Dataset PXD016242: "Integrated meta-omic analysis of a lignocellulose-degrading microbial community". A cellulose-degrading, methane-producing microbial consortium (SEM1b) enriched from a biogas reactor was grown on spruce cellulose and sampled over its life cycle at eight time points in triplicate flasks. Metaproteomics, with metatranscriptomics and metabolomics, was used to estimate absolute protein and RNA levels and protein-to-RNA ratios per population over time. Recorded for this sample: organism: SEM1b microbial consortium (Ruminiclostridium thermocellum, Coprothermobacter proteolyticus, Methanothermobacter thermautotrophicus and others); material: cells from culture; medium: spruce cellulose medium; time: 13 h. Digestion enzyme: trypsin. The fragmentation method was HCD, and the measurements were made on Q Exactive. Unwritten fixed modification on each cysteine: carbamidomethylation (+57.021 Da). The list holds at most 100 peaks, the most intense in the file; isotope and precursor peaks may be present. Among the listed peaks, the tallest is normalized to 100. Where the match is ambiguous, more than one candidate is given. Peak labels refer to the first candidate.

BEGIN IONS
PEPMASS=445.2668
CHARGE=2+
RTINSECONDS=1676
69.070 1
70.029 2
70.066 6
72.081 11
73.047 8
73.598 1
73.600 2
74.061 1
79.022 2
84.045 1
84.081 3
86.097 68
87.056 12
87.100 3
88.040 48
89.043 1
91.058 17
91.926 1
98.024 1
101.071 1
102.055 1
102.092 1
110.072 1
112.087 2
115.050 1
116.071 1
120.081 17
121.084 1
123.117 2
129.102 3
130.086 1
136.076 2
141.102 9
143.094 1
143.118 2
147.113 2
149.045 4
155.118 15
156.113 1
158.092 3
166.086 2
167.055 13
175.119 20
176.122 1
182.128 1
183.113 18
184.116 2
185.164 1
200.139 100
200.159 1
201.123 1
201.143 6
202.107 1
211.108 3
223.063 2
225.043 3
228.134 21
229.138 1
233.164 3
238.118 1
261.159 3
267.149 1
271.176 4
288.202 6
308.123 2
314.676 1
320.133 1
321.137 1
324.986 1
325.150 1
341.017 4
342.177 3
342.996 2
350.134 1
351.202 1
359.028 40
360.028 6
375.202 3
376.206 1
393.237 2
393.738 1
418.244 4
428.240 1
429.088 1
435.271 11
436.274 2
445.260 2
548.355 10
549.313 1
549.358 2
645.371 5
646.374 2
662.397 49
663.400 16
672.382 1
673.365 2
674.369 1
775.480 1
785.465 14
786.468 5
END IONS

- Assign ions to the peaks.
  175.119 y1 +R, 288.202 y2 +L, 435.271 y3 +F, 548.355 y4 +I, 662.397 y5 +N, 775.480 y6 +I, 228.134 b2 +NI, 342.177 b3 +N, 158.092 y1-NH3, 271.176 y2-NH3, 418.244 y3-NH3, 645.371 y5-NH3, 211.108 b2-NH3, 325.150 b3-NH3, 87.056 a1, 200.139 a2, 233.164 int IF-CO, 261.159 int IF, 375.202 int NIF, 86.097 imm(L/I), 112.087 imm(R-NH3), 120.081 imm(F), 87.100 imm(L/I) isotope, 121.084 imm(F) isotope, 176.122 y1 isotope, 201.143 a2 isotope, 229.138 b2 isotope, 376.206 int NIF isotope, 436.274 y3 isotope, 549.358 y4 isotope, 646.374 y5-NH3 isotope, 663.400 y5 isotope

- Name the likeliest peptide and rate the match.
  1. NINIFLR (very strong)

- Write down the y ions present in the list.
  y1, y2, y3, y4, y5 and y6.

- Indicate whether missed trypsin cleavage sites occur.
  None were missed.

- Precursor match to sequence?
  The m/z should be 445.2663 in theory, so the error is +1.0 ppm.

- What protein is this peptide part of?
  H+transporting two-sector ATPase C (AC39) subunit (Cthe_2265, A3DHN8, Acetivibrio thermocellus), residues 203 to 209.